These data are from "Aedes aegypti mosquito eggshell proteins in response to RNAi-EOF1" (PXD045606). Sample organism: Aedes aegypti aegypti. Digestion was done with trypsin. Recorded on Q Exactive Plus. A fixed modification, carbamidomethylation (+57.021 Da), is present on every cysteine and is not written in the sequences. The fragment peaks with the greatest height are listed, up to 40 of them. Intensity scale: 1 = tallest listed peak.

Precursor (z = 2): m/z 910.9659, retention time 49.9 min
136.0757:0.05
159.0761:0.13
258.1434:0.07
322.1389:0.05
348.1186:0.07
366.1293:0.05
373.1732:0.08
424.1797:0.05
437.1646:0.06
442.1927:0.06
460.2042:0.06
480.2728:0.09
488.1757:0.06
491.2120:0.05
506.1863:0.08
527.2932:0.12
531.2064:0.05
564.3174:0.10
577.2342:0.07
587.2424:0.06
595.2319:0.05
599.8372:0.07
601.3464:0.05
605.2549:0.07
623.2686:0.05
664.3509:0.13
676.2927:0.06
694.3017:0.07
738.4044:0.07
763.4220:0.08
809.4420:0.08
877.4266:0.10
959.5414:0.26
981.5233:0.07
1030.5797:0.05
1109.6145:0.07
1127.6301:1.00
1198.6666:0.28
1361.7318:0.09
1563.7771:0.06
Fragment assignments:
| m/z | ion |
|---|---|
| 136.0757 | Y immonium |
| 159.0761 | b2 |
| 258.1434 | b3 |
| 322.1389 | internal SYA |
| 348.1186 | internal DSY-H2O |
| 366.1293 | internal DSY |
| 373.1732 | b4 |
| 437.1646 | internal DSYA |
| 442.1927 | b5-H2O |
| 460.2042 | b5 |
| 480.2728 | y9^2+ |
| 527.2932 | y5 |
| 564.3174 | y11^2+ |
| 599.8372 | y12^2+ |
| 601.3464 | internal PAPVVH |
| 605.2549 | b6-H2O |
| 623.2686 | b6 |
| 664.3509 | y6 |
| 676.2927 | b7-H2O |
| 694.3017 | b7 |
| 763.4220 | y7 |
| 959.5414 | y9 |
| 1030.5797 | y10 |
| 1109.6145 | y11-H2O |
| 1127.6301 | y11 |
| 1198.6666 | y12 |
| 1361.7318 | y13 |
| 1563.7771 | y15 |
Candidate peptides:
#1 SAVDSYAPAPVVHHATAK	99%
PTMs: none
Elemental formula: C81H125N23O25
Precursor mass error: -2.4 ppm
Neutral mass: 1819.917 Da